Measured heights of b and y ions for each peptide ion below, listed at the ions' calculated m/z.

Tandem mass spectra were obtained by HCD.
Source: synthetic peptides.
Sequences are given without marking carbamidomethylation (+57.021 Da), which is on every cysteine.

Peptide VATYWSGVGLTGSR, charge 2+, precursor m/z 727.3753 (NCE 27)
- 171.113 / 190 b2
- 175.119 / 22 y1
- 262.151 / 16 y2
- 272.160 / 285 b3
- 319.172 / 85 y3
- 420.220 / 146 y4
- 435.224 / 65 b4
- 510.267 / 95 y10++
- 533.304 / 66 y5
- 590.326 / 498 y6
- 591.799 / 45 y11++
- 621.303 / 86 b5
- 642.323 / 49 y12++
- 677.841 / 18 y13++
- 689.394 / 114 y7
- 708.335 / 36 b6
- 746.416 / 502 y8
- 765.357 / 29 b7
- 833.448 / 999 y9
- 864.425 / 29 b8
- 921.446 / 9 b9
- 1019.527 / 718 y10
- 1034.531 / 7 b10
- 1135.578 / 4 b11
- 1182.590 / 173 y11
- 1283.638 / 99 y12
- 1354.675 / 24 y13

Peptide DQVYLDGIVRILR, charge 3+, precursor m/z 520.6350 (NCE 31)
- 175.119 / 47 y1
- 244.093 / 413 b2
- 328.732 / 4 y5++
- 343.161 / 65 b3
- 385.274 / 3 y6++
- 401.287 / 5 y3
- 413.785 / 322 y7++
- 471.298 / 147 y8++
- 506.225 / 4 b4
- 527.840 / 264 y9++
- 609.372 / 999 y10++
- 658.906 / 847 y11++
- 941.589 / 3 y8
- 1054.673 / 3 y9

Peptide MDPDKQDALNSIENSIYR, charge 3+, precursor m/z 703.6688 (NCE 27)
- 175.119 / 129 y1
- 247.075 / 327 b2
- 338.182 / 122 y2
- 447.738 / 30 y7++
- 451.190 / 58 b8++
- 451.266 / 78 y3
- 507.732 / 32 b9++
- 538.298 / 121 y4
- 548.275 / 43 y9++
- 564.753 / 37 b10++
- 608.269 / 196 b11++
- 652.341 / 329 y5
- 715.308 / 22 b6
- 729.332 / 22 b13++
- 781.384 / 999 y6
- 830.335 / 37 b7
- 883.439 / 60 y15++
- 894.468 / 235 y7
- 901.372 / 192 b8
- 931.966 / 440 y16++
- 981.500 / 292 y8
- 989.479 / 77 y17++
- 1014.456 / 173 b9
- 1095.543 / 206 y9
- 1128.499 / 36 b10
- 1208.627 / 38 y10
- 1215.531 / 58 b11

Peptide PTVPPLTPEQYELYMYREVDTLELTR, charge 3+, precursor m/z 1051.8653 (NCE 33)
- 175.119 / 289 y1
- 199.108 / 635 b2
- 276.167 / 37 y2
- 298.176 / 155 b3
- 389.251 / 259 y3
- 395.229 / 118 b4
- 518.293 / 45 y4
- 605.366 / 48 b6
- 706.413 / 81 b7
- 732.425 / 814 y6
- 844.919 / 56 y13++
- 847.452 / 75 y7
- 901.461 / 189 y14++
- 946.520 / 78 y8
- 965.983 / 85 y15++
- 1047.514 / 115 y16++
- 1075.563 / 84 y9
- 1111.544 / 144 y17++
- 1176.065 / 79 y18++
- 1224.591 / 999 y19++
- 1275.115 / 294 y20++
- 1331.657 / 164 y21++
- 1380.183 / 413 y22++
- 1428.710 / 536 y23++